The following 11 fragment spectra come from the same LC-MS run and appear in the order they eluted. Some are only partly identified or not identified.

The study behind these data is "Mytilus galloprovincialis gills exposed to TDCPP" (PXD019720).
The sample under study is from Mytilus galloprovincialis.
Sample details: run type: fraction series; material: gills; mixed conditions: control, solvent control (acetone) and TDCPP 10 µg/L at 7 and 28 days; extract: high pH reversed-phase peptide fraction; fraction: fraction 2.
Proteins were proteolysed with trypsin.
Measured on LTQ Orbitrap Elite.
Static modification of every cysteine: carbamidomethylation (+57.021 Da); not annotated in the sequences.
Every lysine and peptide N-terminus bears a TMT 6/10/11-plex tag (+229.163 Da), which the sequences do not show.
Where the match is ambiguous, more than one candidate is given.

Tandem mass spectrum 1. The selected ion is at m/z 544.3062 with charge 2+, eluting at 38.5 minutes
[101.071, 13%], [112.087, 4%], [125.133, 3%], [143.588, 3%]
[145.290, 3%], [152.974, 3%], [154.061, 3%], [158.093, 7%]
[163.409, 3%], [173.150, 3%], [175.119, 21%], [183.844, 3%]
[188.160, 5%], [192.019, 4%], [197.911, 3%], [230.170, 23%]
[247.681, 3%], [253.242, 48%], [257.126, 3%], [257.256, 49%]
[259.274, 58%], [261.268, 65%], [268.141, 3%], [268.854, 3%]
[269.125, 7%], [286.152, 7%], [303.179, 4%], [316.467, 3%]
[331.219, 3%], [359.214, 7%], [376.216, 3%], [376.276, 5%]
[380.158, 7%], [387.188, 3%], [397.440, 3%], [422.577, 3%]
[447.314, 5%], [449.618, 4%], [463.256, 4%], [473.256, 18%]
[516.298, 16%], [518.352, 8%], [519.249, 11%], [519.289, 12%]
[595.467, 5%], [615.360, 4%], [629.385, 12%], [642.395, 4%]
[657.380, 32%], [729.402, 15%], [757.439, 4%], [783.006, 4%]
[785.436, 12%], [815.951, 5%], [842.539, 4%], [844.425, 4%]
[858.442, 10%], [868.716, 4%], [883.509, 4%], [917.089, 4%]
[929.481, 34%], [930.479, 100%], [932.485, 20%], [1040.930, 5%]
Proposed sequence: ENALQQR (0.55)
Fragment annotation: imm. Q (101.071) | imm. R-NH3 (112.087) | y1-NH3 (158.093) | y1 (175.119) | whole tag (230.170) | y2-NH3 (286.152) | y2 (303.179) | a1 (331.219) | b1 (359.214) | b2 (473.256) | a3 (516.298) | y5 (615.360) | a4 (629.385) | b4 (657.380) | y6 (729.402) | a5 (757.439) | b5 (785.436)

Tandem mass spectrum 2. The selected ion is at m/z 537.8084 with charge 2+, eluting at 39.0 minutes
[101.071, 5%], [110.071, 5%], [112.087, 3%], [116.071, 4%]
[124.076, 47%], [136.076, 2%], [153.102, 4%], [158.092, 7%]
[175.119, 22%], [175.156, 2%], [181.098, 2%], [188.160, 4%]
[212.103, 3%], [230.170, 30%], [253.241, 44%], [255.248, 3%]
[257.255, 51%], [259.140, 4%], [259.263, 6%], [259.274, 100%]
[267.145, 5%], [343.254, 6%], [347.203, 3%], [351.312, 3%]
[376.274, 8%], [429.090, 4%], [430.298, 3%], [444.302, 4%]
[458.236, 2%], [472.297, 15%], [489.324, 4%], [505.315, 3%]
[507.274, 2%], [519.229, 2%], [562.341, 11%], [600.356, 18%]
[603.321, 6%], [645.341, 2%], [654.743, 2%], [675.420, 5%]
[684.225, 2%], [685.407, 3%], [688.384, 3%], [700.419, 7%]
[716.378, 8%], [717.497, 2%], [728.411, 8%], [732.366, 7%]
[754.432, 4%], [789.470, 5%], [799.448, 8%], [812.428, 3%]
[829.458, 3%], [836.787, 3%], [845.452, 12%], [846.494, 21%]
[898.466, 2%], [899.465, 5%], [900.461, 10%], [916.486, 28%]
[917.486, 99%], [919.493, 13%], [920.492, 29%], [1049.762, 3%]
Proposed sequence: LEQQATR (0.85)
Formula: C42[13C]4H80N13[15N]O15
Precursor error: -0.9 ppm
Bonds covered: 6 of 6
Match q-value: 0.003
Protein match: SH3 domain-containing protein (MGAL_10B074270, A0A8B6F175)
Taxon: Mytilus galloprovincialis
Order not shown by the fragments: none
Fragment annotation: imm. Q (101.071) | imm. R-NH3 (112.087) | y1-NH3 (158.092) | y1 (175.119) | whole tag (230.170) | y2-NH3 (259.140) | b1 (343.254) | y3 (347.203) | a2 (444.302) | y4-NH3 (458.236) | b2 (472.297) | b3 (600.356) | y5 (603.321) | a4 (700.419) | b4 (728.411) | y6 (732.366) | b5 (799.448)

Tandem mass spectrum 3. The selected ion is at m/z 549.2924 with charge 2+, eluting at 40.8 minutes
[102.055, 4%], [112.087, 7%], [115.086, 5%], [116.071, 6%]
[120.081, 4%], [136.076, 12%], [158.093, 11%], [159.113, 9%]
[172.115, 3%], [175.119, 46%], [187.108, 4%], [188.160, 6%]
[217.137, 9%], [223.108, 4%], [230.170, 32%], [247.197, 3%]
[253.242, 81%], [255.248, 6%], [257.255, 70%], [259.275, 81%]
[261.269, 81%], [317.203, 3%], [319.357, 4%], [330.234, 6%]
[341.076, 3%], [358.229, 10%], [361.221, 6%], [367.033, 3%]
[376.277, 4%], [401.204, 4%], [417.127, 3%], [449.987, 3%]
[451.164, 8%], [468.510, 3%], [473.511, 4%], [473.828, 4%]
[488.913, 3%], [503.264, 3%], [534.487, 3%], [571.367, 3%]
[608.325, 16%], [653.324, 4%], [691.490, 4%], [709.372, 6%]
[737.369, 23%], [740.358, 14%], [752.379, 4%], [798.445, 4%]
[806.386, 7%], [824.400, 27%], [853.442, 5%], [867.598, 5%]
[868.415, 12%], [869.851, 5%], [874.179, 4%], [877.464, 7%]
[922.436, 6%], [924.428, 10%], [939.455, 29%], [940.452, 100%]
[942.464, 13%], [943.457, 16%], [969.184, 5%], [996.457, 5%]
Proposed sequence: QSYESVR (0.85)
Formula: C44[13C]4H77N12[15N]O16
Precursor error: -1.2 ppm
Bonds covered: 6 of 6
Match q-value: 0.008
Protein match: Calcium-transporting ATPase (MGAL_10B079547, A0A8B6CYD5)
Taxon: Mytilus galloprovincialis
Order not shown by the fragments: none
Fragment annotation: imm. E (102.055) | imm. R-NH3 (112.087) | imm. Y (136.076) | y1-NH3 (158.093) | y1 (175.119) | whole tag (230.170) | a1 (330.234) | b1 (358.229) | y3 (361.221) | b3 (608.325) | y5 (653.324) | a4 (709.372) | b4 (737.369) | y6 (740.358) | b5-H2O (806.386) | b5 (824.400)

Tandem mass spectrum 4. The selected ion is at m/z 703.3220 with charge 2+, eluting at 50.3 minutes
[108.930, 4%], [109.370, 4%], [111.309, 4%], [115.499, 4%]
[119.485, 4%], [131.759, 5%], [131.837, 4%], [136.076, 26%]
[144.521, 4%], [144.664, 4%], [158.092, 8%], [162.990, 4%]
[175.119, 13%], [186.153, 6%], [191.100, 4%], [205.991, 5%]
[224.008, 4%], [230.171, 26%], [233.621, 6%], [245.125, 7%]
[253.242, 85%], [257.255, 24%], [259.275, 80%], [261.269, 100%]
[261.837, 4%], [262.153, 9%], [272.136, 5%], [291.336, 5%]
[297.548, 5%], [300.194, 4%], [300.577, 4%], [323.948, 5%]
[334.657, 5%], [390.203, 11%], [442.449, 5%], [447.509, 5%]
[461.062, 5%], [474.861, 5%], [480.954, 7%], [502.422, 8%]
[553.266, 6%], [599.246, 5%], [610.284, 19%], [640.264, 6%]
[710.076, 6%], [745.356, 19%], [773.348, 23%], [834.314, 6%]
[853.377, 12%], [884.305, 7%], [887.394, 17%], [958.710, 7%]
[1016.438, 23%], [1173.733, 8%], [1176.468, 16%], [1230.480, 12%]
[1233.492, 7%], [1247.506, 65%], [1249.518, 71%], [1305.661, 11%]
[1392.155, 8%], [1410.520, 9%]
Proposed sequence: CYGYNQESR (0.90)
Formula: C56[13C]4H89N16[15N]O20S
Precursor error: -0.0 ppm
Bonds covered: 7 of 8
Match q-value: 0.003
Protein match: Choline/ethanolamine kinase (MGAL_10B042037, A0A8B6DRE9)
Taxon: Mytilus galloprovincialis
Order not shown by the fragments: Q6-E7
Fragment annotation: imm. Y (136.076) | y1-NH3 (158.092) | y1 (175.119) | whole tag (230.171) | y2-NH3 (245.125) | y2 (262.153) | b1 (390.203) | b2 (553.266) | b3 (610.284) | a4 (745.356) | b4 (773.348) | y7 (853.377) | b5 (887.394) | y8 (1016.438)

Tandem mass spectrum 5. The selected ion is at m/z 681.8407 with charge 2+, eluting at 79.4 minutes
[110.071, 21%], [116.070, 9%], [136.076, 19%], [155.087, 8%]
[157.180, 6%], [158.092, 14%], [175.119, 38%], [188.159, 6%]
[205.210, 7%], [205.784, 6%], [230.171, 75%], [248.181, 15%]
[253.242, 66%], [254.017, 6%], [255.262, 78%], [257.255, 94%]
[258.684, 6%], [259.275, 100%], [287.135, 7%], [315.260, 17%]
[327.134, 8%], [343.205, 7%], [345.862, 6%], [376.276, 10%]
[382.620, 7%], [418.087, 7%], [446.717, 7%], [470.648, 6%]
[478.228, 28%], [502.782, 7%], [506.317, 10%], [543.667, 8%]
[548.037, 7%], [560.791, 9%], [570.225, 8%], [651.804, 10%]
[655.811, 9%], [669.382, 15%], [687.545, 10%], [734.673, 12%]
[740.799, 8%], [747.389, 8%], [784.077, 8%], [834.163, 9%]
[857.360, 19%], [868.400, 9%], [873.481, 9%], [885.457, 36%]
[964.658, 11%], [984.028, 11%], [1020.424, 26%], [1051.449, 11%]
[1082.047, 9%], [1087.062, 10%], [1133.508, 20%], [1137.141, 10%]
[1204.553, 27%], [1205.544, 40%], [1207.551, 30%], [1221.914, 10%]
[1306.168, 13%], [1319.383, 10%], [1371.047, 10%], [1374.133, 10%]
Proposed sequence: IYYTDSSER (0.75)
Fragment annotation: imm. Y (136.076) | y1-NH3 (158.092) | y1 (175.119) | whole tag (230.171) | y2-NH3 (287.135) | a1 (315.260) | y4 (478.228) | b2 (506.317) | b3 (669.382) | y7 (857.360) | b5 (885.457) | y8 (1020.424)

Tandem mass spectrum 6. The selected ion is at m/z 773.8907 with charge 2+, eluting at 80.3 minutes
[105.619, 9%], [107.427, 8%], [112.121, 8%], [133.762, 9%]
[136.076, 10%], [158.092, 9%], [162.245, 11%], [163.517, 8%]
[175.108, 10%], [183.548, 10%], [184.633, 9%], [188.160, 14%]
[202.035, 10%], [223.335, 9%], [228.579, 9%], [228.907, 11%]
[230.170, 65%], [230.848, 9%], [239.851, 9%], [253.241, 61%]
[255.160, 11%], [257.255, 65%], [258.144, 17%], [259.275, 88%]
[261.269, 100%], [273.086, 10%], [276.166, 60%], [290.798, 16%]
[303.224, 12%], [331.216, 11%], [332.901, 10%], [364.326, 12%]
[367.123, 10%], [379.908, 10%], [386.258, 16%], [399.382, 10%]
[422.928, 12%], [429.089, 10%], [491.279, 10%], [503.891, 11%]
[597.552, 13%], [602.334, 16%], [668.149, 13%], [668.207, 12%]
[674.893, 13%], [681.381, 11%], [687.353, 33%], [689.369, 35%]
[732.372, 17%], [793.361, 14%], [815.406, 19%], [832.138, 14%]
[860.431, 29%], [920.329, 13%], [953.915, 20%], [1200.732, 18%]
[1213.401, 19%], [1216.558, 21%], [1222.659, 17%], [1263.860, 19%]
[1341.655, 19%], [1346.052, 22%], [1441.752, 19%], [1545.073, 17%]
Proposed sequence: TPSGDQPMLDTR (0.65)
Fragment annotation: y1-NH3 (158.092) | whole tag (230.170) | y2 (276.166) | a1 (303.224) | b1 (331.216) | b5 (687.353) | y6 (732.372) | b6 (815.406) | y7 (860.431) | y11 (1216.558)

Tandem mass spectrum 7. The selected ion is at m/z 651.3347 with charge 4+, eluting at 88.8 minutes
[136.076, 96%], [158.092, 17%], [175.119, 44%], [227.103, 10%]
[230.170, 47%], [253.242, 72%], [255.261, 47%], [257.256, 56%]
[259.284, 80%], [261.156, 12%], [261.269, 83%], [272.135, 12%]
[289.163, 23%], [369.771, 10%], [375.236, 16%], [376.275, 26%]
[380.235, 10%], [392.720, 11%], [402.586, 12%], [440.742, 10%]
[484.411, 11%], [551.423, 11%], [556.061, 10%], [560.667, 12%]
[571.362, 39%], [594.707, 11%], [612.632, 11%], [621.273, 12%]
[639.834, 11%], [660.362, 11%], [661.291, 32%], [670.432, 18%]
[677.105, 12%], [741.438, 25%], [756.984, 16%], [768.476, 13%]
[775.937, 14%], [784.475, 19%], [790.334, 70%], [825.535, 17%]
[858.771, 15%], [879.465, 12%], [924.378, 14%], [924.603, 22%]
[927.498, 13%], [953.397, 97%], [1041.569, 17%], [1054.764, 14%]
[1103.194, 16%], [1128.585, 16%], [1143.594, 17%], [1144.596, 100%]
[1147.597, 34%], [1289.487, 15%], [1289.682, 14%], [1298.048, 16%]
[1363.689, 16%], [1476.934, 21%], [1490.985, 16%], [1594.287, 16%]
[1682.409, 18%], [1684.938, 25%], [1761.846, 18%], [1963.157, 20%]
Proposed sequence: TKHVPEIDGDVYENEENR (0.90)
Formula: C106[13C]8H178N28[15N]2O39
Precursor error: +0.8 ppm
Bonds covered: 8 of 17
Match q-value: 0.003
Order not shown by the fragments: T1-H3, P5-D10, N14-E16
Fragment annotation: imm. Y (136.076) | y1-NH3 (158.092) | y1 (175.119) | whole tag (230.170) | y2-NH3 (272.135) | y2 (289.163) | y5 (661.291) | b10²⁺ (775.937) | y6 (790.334) | b3 (825.535) | b4 (924.603) | y7 (953.397)

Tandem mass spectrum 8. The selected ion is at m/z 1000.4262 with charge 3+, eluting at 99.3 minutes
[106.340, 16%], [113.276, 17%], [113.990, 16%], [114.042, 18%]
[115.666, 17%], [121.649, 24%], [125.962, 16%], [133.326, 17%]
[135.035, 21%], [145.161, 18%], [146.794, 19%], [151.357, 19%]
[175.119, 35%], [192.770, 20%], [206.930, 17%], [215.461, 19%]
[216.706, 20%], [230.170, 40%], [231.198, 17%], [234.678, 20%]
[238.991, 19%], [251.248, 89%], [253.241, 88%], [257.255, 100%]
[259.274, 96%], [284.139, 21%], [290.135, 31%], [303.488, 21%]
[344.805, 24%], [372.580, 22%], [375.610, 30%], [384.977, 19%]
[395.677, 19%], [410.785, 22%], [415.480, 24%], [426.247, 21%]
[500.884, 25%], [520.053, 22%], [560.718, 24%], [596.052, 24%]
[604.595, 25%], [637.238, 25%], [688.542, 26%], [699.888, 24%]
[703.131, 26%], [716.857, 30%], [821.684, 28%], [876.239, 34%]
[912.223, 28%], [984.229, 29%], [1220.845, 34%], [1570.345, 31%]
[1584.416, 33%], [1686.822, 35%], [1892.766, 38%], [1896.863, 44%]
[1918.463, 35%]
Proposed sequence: none found

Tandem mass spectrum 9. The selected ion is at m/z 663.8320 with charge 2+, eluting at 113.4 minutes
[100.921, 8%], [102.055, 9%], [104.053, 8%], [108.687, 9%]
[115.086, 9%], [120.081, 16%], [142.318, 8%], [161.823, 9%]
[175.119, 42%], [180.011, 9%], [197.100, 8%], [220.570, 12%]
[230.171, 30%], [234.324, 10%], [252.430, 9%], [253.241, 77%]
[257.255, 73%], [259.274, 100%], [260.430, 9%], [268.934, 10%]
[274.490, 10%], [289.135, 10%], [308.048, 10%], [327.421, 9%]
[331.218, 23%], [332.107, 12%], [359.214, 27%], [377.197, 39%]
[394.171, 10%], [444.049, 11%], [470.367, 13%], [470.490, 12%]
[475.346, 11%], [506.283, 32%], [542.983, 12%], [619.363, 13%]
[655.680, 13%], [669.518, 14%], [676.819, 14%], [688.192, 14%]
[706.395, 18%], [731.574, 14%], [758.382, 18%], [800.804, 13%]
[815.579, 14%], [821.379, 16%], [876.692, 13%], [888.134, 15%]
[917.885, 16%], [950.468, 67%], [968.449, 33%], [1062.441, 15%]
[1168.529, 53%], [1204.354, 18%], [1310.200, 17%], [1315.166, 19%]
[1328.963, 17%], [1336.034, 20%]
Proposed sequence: EFLSEDAMR (0.80)
Fragment annotation: imm. E (102.055) | imm. M (104.053) | imm. F (120.081) | y1 (175.119) | whole tag (230.171) | y2-NH3 (289.135) | a1 (331.218) | internal SED (332.107) | b1 (359.214) | y3 (377.197) | b2 (506.283) | b3 (619.363) | b4 (706.395) | y7 (821.379) | b6 (950.468) | y8 (968.449)

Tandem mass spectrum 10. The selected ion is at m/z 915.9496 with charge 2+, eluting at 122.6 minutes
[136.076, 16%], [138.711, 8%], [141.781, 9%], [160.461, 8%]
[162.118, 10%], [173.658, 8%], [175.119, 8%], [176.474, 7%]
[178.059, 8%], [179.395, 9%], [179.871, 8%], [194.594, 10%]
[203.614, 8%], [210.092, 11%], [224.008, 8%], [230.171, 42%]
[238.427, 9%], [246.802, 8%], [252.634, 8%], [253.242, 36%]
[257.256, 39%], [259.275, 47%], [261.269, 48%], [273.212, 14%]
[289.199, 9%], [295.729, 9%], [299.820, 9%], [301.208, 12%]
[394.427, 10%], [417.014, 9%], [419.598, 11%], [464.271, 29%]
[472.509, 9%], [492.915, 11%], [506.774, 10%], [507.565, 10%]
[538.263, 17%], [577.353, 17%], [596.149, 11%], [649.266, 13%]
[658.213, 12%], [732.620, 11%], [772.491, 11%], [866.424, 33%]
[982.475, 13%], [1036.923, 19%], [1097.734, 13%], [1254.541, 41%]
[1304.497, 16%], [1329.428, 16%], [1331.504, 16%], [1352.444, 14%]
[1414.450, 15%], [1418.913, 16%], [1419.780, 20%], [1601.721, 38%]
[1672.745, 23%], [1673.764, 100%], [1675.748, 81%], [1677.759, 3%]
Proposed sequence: AYICEIGQEEAYR (0.75)
Fragment annotation: imm. Y (136.076) | y1 (175.119) | whole tag (230.171) | a1 (273.212) | b1 (301.208) | b2 (464.271) | y4 (538.263) | b3 (577.353) | b5 (866.424) | y10 (1254.541)

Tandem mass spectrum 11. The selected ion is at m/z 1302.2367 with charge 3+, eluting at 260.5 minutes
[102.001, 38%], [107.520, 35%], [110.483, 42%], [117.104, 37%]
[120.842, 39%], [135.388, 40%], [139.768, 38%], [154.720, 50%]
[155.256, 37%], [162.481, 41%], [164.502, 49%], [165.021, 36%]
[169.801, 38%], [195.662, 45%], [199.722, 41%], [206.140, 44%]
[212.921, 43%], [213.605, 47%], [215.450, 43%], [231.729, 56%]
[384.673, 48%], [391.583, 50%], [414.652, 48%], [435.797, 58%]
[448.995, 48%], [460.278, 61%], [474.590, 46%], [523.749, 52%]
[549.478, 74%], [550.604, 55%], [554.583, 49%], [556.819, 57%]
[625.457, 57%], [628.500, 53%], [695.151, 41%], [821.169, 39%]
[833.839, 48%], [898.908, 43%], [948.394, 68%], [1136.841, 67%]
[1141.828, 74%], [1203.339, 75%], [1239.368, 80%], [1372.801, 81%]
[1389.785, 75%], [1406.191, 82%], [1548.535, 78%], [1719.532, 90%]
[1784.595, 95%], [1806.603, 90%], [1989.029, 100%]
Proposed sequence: no reliable match